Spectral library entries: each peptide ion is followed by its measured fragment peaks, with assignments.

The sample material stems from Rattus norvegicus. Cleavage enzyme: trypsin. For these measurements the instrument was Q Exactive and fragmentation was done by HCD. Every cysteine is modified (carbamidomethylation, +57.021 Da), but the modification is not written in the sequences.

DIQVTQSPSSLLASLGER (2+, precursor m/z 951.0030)
141.1015 : 8
143.1170 : 15 internal LG-CO
147.1125 : 23
157.1331 : 9 internal LA-CO
159.0902 : 10
169.0965 : 8
169.1328 : 14
171.1129 : 26 internal LG
173.1280 : 9
175.1192 : 41 y1
181.0957 : 8
183.1123 : 8
183.1483 : 16
185.0924 : 9 internal SP
185.1283 : 8 internal LA
197.1277 : 9
199.1072 : 9
199.1797 : 11 internal LL-CO
200.1394 : 11 internal QV-CO
201.1237 : 51 a2
211.1434 : 14
213.0861 : 14
216.0971 : 14 internal QS
227.1019 : 11
227.1750 : 10 internal LL
228.1335 : 15 internal QV
229.1186 : 32 b2
230.1136 : 14 internal TQ
240.1338 : 8
242.1490 : 8 internal IQ
244.1638 : 9
246.1446 : 8
261.1555 : 8
270.1459 : 8
300.7945 : 20
311.1699 : 18
357.1767 : 84 b3
361.1831 : 11 y3
456.2420 : 21 b4
557.2929 : 13 b5
561.2894 : 11
632.3302 : 16 y6
745.4201 : 9 y7
750.3950 : 28
772.3726 : 8
776.3585 : 8
834.3788 : 9
860.4524 : 7
932.4235 : 19
946.4888 : 12
1090.5522 : 11
1103.5291 : 8
1129.6212 : 100 y11
1202.5952 : 12
1216.6522 : 80 y12
1327.6898 : 8 y13-NH3
1344.7322 : 29
1345.6718 : 10
1402.7028 : 18
1435.7443 : 12
1445.7584 : 74 y14
1499.7766 : 26
1500.7570 : 11
1544.7994 : 20
Match confidence: very strong